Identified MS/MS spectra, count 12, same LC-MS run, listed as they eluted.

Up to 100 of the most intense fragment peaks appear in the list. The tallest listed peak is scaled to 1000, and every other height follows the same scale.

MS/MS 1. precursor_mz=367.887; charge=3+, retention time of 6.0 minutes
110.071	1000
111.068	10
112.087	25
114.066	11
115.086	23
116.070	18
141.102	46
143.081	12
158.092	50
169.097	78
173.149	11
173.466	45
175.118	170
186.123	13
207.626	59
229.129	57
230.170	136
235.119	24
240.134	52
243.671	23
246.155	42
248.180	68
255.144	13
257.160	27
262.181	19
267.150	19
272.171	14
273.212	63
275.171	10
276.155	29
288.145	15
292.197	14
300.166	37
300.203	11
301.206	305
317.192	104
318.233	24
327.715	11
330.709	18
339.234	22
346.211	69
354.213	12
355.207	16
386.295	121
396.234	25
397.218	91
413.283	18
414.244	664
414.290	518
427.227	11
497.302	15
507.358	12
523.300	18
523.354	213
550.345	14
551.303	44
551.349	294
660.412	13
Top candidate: (tmt)-ALHHPAAR (very high, 99%)
Formula: C46[13C]4H81N16[15N]O11
Intensity explained: 88%
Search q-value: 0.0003
Source protein: Heterokaryon incompatibility protein HET-C-like protein (CTHT_0006940, G0RYJ7)
Peak annotations:
110.071 → imm H
112.087 → imm R-NH3
115.086 → internal AA-CO
141.102 → internal PA-CO
143.081 → internal AA
158.092 → y1-NH3
169.097 → internal PA
175.118 → y1
207.626 → y4^2
229.129 → y2-NH3
230.170 → tag ion
235.119 → internal HP
240.134 → internal PAA
246.155 → y2
273.212 → a1
276.155 → y5^2
300.166 → y3-NH3
301.206 → b1
317.192 → y3
386.295 → a2
396.234 → y4-H2O
397.218 → y4-NH3
414.244 → y4
414.290 → b2
523.354 → a3
551.303 → y5
551.349 → b3

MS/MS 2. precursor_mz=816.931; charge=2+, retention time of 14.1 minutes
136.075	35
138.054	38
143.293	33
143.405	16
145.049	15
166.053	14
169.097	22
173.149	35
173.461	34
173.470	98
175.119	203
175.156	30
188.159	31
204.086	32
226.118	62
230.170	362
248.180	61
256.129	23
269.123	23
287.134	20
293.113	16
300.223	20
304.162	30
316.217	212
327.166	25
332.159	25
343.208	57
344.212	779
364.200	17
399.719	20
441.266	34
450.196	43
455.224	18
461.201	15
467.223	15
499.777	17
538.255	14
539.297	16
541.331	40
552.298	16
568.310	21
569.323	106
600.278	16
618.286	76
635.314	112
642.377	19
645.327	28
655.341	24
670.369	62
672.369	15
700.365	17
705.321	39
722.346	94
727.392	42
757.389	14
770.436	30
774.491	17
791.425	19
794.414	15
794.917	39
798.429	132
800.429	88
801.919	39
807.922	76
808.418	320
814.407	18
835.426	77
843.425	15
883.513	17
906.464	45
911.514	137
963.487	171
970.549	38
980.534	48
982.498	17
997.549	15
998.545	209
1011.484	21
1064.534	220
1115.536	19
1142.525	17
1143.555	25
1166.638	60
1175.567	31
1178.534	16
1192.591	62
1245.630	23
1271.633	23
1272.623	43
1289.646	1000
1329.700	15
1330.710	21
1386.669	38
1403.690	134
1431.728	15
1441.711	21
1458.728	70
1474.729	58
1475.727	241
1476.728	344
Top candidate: (tmt)-NPQTGALSPAYER (very high, 99%)
Formula: C68[13C]4H114N19[15N]O23
Intensity explained: 74%
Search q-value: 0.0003
Source protein: Terpene synthase (CTHT_0041090, G0SA58)
Peak annotations:
136.075 → imm Y
169.097 → internal PA
175.119 → y1
226.118 → internal PQ
230.170 → tag ion
256.129 → internal SPA
287.134 → y2-NH3
293.113 → internal YE
304.162 → y2
316.217 → a1
327.166 → internal PQT
332.159 → internal PAY
344.212 → b1
441.266 → b2
450.196 → y3-NH3
455.224 → internal PQTGA
461.201 → internal PAYE
467.223 → y3
541.331 → a3
552.298 → b3-NH3
568.310 → internal PQTGAL
569.323 → b3
618.286 → y5-NH3
635.314 → y5
642.377 → a4
645.327 → y12^2
670.369 → b4
705.321 → y6-NH3
722.346 → y6
727.392 → b5
770.436 → a6
798.429 → b6
807.922 → parent-H2O^2
808.418 → parent-NH3^2
835.426 → y7
883.513 → a7
906.464 → y8
911.514 → b7
963.487 → y9
970.549 → a8
980.534 → b8-H2O
998.545 → b8
1064.534 → y10
1166.638 → b10
1175.567 → y11-NH3
1192.591 → y11
1271.633 → y12-H2O
1272.623 → y12-NH3
1289.646 → y12
1329.700 → b11
1330.710 → b11 iso1
1441.711 → b12-NH3
1458.728 → b12

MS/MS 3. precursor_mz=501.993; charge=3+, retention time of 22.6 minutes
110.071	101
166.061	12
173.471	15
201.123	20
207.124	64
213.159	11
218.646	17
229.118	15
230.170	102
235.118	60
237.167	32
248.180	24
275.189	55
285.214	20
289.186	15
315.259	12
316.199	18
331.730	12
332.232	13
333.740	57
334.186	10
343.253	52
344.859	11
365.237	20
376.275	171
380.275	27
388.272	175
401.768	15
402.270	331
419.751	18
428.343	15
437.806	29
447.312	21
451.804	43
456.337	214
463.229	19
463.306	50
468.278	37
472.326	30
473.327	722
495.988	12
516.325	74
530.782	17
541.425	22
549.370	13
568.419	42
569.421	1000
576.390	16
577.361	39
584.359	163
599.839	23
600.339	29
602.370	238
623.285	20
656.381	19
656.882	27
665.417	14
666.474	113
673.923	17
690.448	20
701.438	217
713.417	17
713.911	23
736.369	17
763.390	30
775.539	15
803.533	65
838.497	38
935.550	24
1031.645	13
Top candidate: (tmt)-LLLPHVEPK(tmt) (very high, 99%)
Formula: C66[13C]8H124N14[15N]2O16
Intensity explained: 80%
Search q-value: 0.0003
Source protein: Acetolactate synthase (CTHT_0031330, G0S4K5)
Peak annotations:
110.071 → imm H
201.123 → internal VE-CO
207.124 → internal PH-CO
229.118 → internal VE
230.170 → tag ion
235.118 → internal PH
237.167 → y2^2
315.259 → a1
334.186 → internal PHV
343.253 → b1
376.275 → y1
402.270 → b5^2
419.751 → y5^2
428.343 → a2
451.804 → b6^2
456.337 → b2
463.229 → internal PHVE
468.278 → y6^2
473.327 → y2
495.988 → parent-H2O^3
516.325 → b7^2
541.425 → a3
569.421 → b3
584.359 → y3-H2O
602.370 → y3
666.474 → b4
701.438 → y4
775.539 → a5
803.533 → b5
838.497 → y5
935.550 → y6
1031.645 → b7

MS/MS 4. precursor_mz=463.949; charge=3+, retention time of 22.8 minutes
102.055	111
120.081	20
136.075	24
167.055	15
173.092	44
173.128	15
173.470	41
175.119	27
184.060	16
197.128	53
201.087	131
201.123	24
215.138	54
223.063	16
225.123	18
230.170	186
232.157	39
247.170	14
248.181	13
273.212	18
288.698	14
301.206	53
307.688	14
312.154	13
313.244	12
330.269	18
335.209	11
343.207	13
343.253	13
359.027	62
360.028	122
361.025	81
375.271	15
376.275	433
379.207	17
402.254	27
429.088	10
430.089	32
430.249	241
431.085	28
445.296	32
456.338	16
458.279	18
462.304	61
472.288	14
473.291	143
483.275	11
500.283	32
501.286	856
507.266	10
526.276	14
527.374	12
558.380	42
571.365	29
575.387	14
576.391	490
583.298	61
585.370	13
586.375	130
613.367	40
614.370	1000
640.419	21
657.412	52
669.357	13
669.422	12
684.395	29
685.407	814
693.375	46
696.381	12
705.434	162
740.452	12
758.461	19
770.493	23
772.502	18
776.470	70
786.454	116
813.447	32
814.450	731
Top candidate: (tmt)-AEALAELSK(tmt) (very high, 99%)
Formula: C56[13C]8H110N12[15N]2O19
Intensity explained: 82%
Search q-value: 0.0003
Source protein: YAG7-like dimerisation domain-containing protein (CTHT_0006480, G0RYF2)
Peak annotations:
102.055 → imm E
173.092 → internal EA-CO
173.128 → internal LS-CO
201.087 → internal EA
201.123 → internal LS
230.170 → tag ion
232.157 → y2^2
273.212 → a1
288.698 → y3^2
301.206 → b1
376.275 → y1
402.254 → a2
430.249 → b2
445.296 → y2-H2O
472.288 → y7-NH3^2
473.291 → a3
483.275 → b3-H2O
501.286 → b3
558.380 → y3-H2O
576.391 → y3
586.375 → a4
614.370 → b4
657.412 → a5
685.407 → b5
705.434 → y4
758.461 → y5-H2O
776.470 → y5
786.454 → a6
814.450 → b6

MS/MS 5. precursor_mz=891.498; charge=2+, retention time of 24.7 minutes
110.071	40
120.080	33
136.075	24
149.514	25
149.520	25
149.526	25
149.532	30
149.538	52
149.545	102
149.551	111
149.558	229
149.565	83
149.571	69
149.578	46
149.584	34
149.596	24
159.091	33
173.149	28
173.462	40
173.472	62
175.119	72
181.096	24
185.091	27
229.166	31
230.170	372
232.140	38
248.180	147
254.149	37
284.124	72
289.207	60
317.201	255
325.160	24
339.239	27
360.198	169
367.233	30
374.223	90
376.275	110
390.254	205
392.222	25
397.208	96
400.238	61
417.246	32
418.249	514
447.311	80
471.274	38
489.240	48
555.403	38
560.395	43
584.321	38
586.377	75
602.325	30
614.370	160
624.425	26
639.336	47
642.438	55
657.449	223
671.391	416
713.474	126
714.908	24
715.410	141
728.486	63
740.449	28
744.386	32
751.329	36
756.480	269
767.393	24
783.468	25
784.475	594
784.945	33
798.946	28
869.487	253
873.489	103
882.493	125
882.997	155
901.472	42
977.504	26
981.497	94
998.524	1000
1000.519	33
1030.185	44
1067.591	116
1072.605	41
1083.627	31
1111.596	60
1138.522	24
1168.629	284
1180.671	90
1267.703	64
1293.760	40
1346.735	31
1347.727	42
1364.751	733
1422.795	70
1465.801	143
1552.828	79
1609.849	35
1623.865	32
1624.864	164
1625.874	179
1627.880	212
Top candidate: (tmt)-STPVGIPGELIEQGR (very high, 99%)
Formula: C75[13C]4H133N20[15N]O25
Intensity explained: 63%
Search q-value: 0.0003
Source protein: Uncharacterized protein (CTHT_0011520, G0S0W9)
Peak annotations:
175.119 → y1
230.170 → tag ion
232.140 → y2
254.149 → internal PVG
284.124 → internal PGE
289.207 → a1
317.201 → b1
360.198 → y3
367.233 → internal PVGI
390.254 → a2
397.208 → internal IPGE
400.238 → b2-H2O
418.249 → b2
489.240 → y4
586.377 → a4
602.325 → y5
614.370 → b4
639.336 → internal PGELIE
671.391 → b5
715.410 → y6
756.480 → a6
784.475 → b6
882.493 → parent-H2O^2
882.997 → parent-H2O^2 iso1
901.472 → y8
981.497 → y9-NH3
998.524 → y9
1067.591 → b9
1168.629 → y11
1180.671 → b10
1267.703 → y12
1293.760 → b11
1346.735 → y13-H2O
1347.727 → y13-NH3
1364.751 → y13
1422.795 → b12
1465.801 → y14

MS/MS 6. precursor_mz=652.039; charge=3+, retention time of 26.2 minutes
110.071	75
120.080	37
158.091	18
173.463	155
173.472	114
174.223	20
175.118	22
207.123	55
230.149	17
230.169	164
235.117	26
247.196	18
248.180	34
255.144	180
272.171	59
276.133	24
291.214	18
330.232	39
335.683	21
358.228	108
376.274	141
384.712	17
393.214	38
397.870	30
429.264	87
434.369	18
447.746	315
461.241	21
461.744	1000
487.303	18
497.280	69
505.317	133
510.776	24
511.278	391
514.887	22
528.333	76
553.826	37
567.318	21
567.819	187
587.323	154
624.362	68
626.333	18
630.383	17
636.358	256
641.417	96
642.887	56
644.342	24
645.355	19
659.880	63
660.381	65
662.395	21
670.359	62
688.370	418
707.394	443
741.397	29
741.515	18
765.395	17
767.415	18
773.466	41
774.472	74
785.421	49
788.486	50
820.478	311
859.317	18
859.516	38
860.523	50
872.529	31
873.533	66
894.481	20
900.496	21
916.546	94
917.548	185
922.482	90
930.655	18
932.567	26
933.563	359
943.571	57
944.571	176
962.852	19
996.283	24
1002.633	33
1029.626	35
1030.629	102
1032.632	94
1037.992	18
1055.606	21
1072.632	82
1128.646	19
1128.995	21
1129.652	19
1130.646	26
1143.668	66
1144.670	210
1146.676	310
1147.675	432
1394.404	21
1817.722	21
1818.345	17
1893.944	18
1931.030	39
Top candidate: (tmt)-IEDTPHVLLAMEK(tmt) (very high, 99%)
Formula: C82[13C]8H150N18[15N]2O25S
Intensity explained: 50%
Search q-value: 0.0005
Source protein: Tryptophan synthase (CTHT_0000630, G0RYU7)
Peak annotations:
110.071 → imm H
207.123 → internal PH-CO
230.169 → tag ion
235.117 → internal PH
376.274 → y1
461.744 → b6^2
487.303 → y2-H2O
505.317 → y2
511.278 → b7^2
567.819 → b8^2
587.323 → b3
624.362 → b9^2
636.358 → y3
659.880 → b10^2
670.359 → b4-H2O
688.370 → b4
707.394 → y4
767.415 → b5-H2O
785.421 → b5
820.478 → y5
894.481 → a6
922.482 → b6
933.563 → y6
1032.632 → y7
Another precursor seems to contribute: (tmt)-QAVIFAGLPR (2+, m/z 650.90): y1 175.118, y2 272.171, b2 429.264, b3 528.333, b4 641.417, y6 660.381, y7 773.466, b5 788.486, b6 859.516, y8 872.529, b7 916.546, y9 943.571, b8 1029.626

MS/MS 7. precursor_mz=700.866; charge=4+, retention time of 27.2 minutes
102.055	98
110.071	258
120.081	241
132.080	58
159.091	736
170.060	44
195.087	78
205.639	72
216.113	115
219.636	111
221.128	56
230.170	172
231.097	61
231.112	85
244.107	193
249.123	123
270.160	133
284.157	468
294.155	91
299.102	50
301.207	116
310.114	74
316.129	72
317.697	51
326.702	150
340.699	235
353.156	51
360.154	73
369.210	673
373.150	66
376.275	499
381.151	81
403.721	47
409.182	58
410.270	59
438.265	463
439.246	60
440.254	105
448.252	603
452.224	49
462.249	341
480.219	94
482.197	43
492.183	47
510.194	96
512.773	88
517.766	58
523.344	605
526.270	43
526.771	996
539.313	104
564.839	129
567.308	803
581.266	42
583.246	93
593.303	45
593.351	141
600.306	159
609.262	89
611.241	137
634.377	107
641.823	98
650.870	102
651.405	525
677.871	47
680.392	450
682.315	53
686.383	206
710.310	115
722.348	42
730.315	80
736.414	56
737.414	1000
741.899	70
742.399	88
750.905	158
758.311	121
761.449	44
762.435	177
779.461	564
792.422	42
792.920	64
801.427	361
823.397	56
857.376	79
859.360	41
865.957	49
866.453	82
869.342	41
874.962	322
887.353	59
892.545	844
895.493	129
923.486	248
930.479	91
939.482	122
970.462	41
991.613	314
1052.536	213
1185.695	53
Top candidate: (tmt)-AHELGWEFTEADGHVLQQFK(tmt) (very high, 99%)
Formula: C123[13C]8H192N30[15N]2O36
Intensity explained: 83%
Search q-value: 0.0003
Source protein: Aminopeptidase (CTHT_0067310, G0SGR7)
Peak annotations:
102.055 → imm E
110.071 → imm H
120.081 → imm F
159.091 → imm W
195.087 → internal GH
216.113 → internal GW-CO
219.636 → b2^2
221.128 → internal FT-CO
230.170 → tag ion
231.097 → internal TE
231.112 → internal FT-H2O
244.107 → internal GW
249.123 → internal FT
284.157 → b3^2
294.155 → internal GHV
301.207 → b1
310.114 → internal DGH
316.129 → internal WE
340.699 → b4^2
369.210 → b5^2
373.150 → internal GWE
376.275 → y1
381.151 → internal ADGH
409.182 → internal DGHV
410.270 → a2
438.265 → b2
462.249 → b6^2
517.766 → b7-H2O^2
523.344 → y2
526.771 → b7^2
539.313 → a3
564.839 → y7^2
567.308 → b3
593.351 → y8^2
600.306 → b8^2
634.377 → y3-NH3
641.823 → b9-H2O^2
650.870 → y9^2
651.405 → y3
677.871 → y10-NH3^2
680.392 → b4
686.383 → y10^2
737.414 → b5
741.899 → y11-H2O^2
742.399 → y11-H2O^2 iso1
750.905 → y11^2
761.449 → y4-H2O
762.435 → y4-NH3
779.461 → y4
792.422 → y12-H2O^2
792.920 → y12-NH3^2
801.427 → y12^2
865.957 → y13-H2O^2
866.453 → y13-NH3^2
874.962 → y13^2
892.545 → y5
895.493 → a6
923.486 → b6
930.479 → y14-H2O^2
939.482 → y14^2
991.613 → y6
1052.536 → b7
1185.695 → y8

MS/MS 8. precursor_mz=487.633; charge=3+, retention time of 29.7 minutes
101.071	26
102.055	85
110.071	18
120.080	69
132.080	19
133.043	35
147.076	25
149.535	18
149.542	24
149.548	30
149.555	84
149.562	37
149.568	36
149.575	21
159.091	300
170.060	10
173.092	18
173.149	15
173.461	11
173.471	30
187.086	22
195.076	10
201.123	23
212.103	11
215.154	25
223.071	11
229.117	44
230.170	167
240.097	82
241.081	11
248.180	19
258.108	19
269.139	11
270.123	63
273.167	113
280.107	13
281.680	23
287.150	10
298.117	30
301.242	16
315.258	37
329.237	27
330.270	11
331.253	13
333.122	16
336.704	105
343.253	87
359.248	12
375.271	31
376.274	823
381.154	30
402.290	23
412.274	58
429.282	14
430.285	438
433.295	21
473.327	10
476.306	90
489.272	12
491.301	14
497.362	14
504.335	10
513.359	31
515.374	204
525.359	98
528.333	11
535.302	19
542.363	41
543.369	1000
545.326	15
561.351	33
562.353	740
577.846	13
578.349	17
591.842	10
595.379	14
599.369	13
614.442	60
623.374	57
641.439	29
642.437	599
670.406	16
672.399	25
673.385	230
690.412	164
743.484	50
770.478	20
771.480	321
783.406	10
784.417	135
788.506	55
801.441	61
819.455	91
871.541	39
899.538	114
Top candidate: (tmt)-LSIVEQWK(tmt) (very high, 99%)
Formula: C63[13C]8H115N13[15N]2O17
Intensity explained: 78%
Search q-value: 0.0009
Source protein: Oxidation resistance protein 1 (CTHT_0048460, G0SB07)
Peak annotations:
101.071 → imm Q
102.055 → imm E
159.091 → imm W
201.123 → internal SI
229.117 → internal VE
230.170 → tag ion
240.097 → internal EQ-H2O
258.108 → internal EQ
273.167 → y2-NH3^2
281.680 → y2^2
315.258 → a1
343.253 → b1
359.248 → y1-NH3
376.274 → y1
402.290 → a2
412.274 → b2-H2O
430.285 → b2
515.374 → a3
525.359 → b3-H2O
543.369 → b3
545.326 → y2-NH3
562.353 → y2
614.442 → a4
642.437 → b4
672.399 → y3-H2O
673.385 → y3-NH3
690.412 → y3
743.484 → a5
771.480 → b5
801.441 → y4-H2O
819.455 → y4
871.541 → a6
899.538 → b6

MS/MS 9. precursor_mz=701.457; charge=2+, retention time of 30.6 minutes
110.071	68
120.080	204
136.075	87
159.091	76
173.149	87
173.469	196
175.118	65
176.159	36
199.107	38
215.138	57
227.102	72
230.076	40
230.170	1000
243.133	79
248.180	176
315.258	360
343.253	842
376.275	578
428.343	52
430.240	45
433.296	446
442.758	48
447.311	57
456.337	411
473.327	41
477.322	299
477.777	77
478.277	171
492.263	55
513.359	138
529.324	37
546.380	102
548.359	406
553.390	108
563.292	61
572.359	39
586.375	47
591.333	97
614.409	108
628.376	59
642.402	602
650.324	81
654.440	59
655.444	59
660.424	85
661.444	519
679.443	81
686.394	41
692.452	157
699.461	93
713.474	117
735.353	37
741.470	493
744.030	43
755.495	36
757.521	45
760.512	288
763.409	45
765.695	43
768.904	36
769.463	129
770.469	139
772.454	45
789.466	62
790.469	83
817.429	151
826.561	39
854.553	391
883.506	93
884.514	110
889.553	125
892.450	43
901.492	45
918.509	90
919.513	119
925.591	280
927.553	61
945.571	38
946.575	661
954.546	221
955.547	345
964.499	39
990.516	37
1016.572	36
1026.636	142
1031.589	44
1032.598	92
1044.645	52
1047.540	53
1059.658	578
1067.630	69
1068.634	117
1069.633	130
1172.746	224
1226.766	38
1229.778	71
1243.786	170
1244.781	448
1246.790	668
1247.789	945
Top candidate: (tmt)-LLGEVLATK(tmt) (very high, 99%)
Formula: C59[13C]8H118N12[15N]2O17
Intensity explained: 50%
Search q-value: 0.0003
Source protein: Putative GTPase activating protein (CTHT_0054710, G0SBT4)
Peak annotations:
230.170 → tag ion
315.258 → a1
343.253 → b1
376.275 → y1
428.343 → a2
456.337 → b2
477.322 → y2
513.359 → b3
548.359 → y3
614.409 → a4
642.402 → b4
661.444 → y4
692.452 → parent-H2O^2
713.474 → a5
741.470 → b5
760.512 → y5
826.561 → a6
854.553 → b6
889.553 → y6
925.591 → b7
946.575 → y7
1026.636 → b8
1059.658 → y8
Another precursor seems to contribute: (tmt)-IPLTDNAIIEENLGK(tmt) (3+, m/z 700.08): y2 433.296, y3 546.380, b3 553.390, b4 654.440, y4 660.424, b5 769.463, y5 789.466, b6 883.506, y6 918.509, b7 954.546, y7 1031.589, b8 1067.630

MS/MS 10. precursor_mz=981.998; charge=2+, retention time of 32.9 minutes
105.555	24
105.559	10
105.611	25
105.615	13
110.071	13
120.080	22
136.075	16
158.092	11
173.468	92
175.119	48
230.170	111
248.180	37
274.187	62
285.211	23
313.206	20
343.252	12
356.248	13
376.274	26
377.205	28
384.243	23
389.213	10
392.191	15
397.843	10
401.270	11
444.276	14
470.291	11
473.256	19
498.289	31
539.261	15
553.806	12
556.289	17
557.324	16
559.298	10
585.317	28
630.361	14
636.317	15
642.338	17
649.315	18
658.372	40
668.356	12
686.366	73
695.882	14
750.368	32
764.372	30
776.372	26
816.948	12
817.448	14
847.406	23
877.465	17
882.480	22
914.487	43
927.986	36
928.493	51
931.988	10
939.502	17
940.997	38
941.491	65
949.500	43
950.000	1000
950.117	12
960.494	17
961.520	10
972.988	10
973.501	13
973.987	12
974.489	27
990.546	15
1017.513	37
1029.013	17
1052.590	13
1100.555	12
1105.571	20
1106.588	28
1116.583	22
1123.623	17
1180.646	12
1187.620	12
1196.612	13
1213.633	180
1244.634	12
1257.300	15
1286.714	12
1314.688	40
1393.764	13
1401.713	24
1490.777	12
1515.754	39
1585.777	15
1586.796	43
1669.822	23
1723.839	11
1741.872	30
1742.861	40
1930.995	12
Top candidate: (tmt)-M(ox)ANSTPVGLAGYFFSR (very high, 99%)
Formula: C86[13C]4H136N21[15N]O25S
Intensity explained: 62%
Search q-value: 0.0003
Source protein: Succinate-semialdehyde dehydrogenase (CTHT_0073510, G0SHV5)
Peak annotations:
120.080 → imm F
136.075 → imm Y
158.092 → y1-NH3
175.119 → y1
230.170 → tag ion
377.205 → b1
384.243 → b2-CH4SO
392.191 → y3-NH3
498.289 → b3-CH4SO
539.261 → y4-NH3
556.289 → y4
585.317 → b4-CH4SO
649.315 → b4
686.366 → b5-CH4SO
750.368 → b5
776.372 → y6
847.406 → b6
882.480 → b7-CH4SO
939.502 → b8-CH4SO
950.000 → parent-CH4SO^2
960.494 → y8
972.988 → parent-H2O^2
1017.513 → y9
1052.590 → b9-CH4SO
1116.583 → b9
1123.623 → b10-CH4SO
1180.646 → b11-CH4SO
1187.620 → b10
1196.612 → y11-NH3
1213.633 → y11
1244.634 → b11
1314.688 → y12
1401.713 → y13
1490.777 → b13-CH4SO
1515.754 → y14
1586.796 → y15

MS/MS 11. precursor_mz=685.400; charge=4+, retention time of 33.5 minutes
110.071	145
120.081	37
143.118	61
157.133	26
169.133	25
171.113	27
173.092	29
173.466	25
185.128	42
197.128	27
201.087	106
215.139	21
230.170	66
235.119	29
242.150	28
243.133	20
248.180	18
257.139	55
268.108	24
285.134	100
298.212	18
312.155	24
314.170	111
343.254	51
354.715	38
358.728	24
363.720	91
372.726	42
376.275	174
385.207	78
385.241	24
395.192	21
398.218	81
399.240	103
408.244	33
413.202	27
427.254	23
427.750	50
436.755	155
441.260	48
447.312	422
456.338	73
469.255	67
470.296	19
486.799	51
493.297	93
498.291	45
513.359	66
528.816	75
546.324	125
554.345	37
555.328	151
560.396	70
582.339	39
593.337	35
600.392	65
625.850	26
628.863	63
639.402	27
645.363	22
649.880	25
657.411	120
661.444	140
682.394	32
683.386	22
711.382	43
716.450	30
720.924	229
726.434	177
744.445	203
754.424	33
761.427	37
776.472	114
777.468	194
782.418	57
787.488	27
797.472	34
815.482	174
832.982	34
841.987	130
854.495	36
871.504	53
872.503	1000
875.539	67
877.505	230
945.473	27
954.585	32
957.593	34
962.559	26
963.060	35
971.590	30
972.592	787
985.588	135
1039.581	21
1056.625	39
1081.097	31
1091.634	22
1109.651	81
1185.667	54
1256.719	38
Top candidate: (tmt)-LLGSGSAGIAELAIFHPVDTIAK(tmt) (very high, 99%)
Formula: C120[13C]8H210N28[15N]2O35
Intensity explained: 83%
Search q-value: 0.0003
Source protein: Mitochondrial carrier protein (CTHT_0007260, G0RYM9)
Peak annotations:
110.071 → imm H
120.081 → imm F
143.118 → internal LG-CO
157.133 → internal IA-CO
169.133 → internal PV-CO
171.113 → internal LG
173.092 → internal AE-CO
185.128 → internal IA
197.128 → internal PV
201.087 → internal AE
215.139 → internal TI
230.170 → tag ion
235.119 → internal HP
242.150 → internal AGI
243.133 → internal EL
257.139 → internal FH-CO
285.134 → internal FH
298.212 → internal LAI
312.155 → internal PVD
314.170 → internal IAE
343.254 → b1
376.275 → y1
385.207 → internal AELA
398.218 → internal IFH
413.202 → internal PVDT
427.254 → internal IAEL
447.312 → y2
456.338 → b2
469.255 → internal AIFH
486.799 → y7^2
513.359 → b3
546.324 → y8-H2O^2
555.328 → y8^2
560.396 → y3
600.392 → b4
628.863 → y9^2
639.402 → b5-H2O
657.411 → b5
661.444 → y4
716.450 → a6
720.924 → y11^2
726.434 → b6-H2O
744.445 → b6
776.472 → y5
777.468 → y12^2
787.488 → a7
797.472 → b7-H2O
815.482 → b7
832.982 → y13-H2O^2
841.987 → y13^2
854.495 → b8-H2O
872.503 → b8
875.539 → y6
877.505 → y14^2
954.585 → y7-H2O
957.593 → a9
962.559 → y16^2
963.060 → y16^2 iso1
972.592 → y7
985.588 → b9
1039.581 → b19^2
1056.625 → b10
1081.097 → b20-H2O^2
1091.634 → y8-H2O
1109.651 → y8
1185.667 → b11
1256.719 → y9

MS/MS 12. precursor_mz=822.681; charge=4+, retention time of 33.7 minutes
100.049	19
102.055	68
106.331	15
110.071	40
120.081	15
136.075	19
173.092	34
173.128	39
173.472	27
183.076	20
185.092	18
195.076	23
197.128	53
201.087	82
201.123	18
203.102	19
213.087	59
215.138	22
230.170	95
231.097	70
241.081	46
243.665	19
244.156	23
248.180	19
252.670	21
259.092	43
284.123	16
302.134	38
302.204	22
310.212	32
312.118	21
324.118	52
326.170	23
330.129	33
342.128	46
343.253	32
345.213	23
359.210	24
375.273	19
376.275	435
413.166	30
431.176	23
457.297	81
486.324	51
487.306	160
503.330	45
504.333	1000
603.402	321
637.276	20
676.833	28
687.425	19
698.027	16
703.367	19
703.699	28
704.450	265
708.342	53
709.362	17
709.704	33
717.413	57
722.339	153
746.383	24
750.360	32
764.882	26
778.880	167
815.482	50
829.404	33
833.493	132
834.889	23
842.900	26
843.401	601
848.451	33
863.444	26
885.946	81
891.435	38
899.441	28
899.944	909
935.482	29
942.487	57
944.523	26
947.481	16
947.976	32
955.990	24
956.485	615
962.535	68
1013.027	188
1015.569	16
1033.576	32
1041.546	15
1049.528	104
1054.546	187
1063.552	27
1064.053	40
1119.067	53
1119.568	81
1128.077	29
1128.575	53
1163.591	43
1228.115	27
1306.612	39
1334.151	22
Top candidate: (tmt)-INPYMSNPC(cam)HIELILTEAEETVQK(tmt) (very high, 99%)
Formula: C139[13C]8H237N33[15N]2O45S2
Intensity explained: 88%
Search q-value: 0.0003
Source protein: Large ribosomal subunit protein uL22 (CTHT_0067970, G0SGY1)
Peak annotations:
102.055 → imm E
110.071 → imm H
136.075 → imm Y
173.092 → internal EA-CO
173.128 → internal TV-CO
183.076 → internal EA-H2O
197.128 → internal LT-H2O
201.087 → internal EA
201.123 → internal TV
203.102 → internal TE-CO
213.087 → internal TE-H2O
215.138 → internal LT
230.170 → tag ion
231.097 → internal TE
241.081 → internal EE-H2O
244.156 → y2-NH3^2
252.670 → y2^2
259.092 → internal EE
284.123 → internal TEA-H2O
302.134 → internal TEA
302.204 → y3^2
312.118 → internal EAE-H2O
330.129 → internal EAE
343.253 → b1
376.275 → y1
431.176 → internal TEAE
457.297 → b2
486.324 → y2-H2O
487.306 → y2-NH3
504.333 → y2
603.402 → y3
637.276 → internal PC(cam)HIE
687.425 → y4-NH3
704.450 → y4
717.413 → b4
722.339 → b10^2
750.360 → internal PC(cam)HIEL
778.880 → b11^2
815.482 → y5-H2O
833.493 → y5
834.889 → b12-NH3^2
843.401 → b12^2
848.451 → b5
891.435 → b13-NH3^2
899.944 → b13^2
935.482 → b6
944.523 → y6-H2O
947.481 → b14-H2O^2
947.976 → b14-NH3^2
956.485 → b14^2
962.535 → y6
1013.027 → b15^2
1015.569 → y7-H2O
1033.576 → y7
1049.528 → b7
1054.546 → b16-H2O^2
1063.552 → b16^2
1064.053 → b16^2 iso1
1119.067 → b17-H2O^2
1119.568 → b17-NH3^2
1128.077 → b17^2
1128.575 → b8-H2O
1163.591 → b18^2
1228.115 → b19^2
1306.612 → b9
1334.151 → b21-H2O^2

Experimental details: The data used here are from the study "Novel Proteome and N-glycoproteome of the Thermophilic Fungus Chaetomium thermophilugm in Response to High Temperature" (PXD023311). Sample from Thermochaetoides thermophila. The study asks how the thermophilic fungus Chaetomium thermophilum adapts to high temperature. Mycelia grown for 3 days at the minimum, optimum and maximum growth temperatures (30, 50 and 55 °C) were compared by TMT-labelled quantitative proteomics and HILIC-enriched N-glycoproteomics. Sample details: strain: CGMCC 3.17990; material: mycelium; medium: CCM medium; time: 3 days growth; temperature: 30, 50 and 55 °C mixed in one TMT set; fraction: 18. Protein digestion was performed with trypsin. MS2 spectra: HCD, acquired on Q Exactive Plus.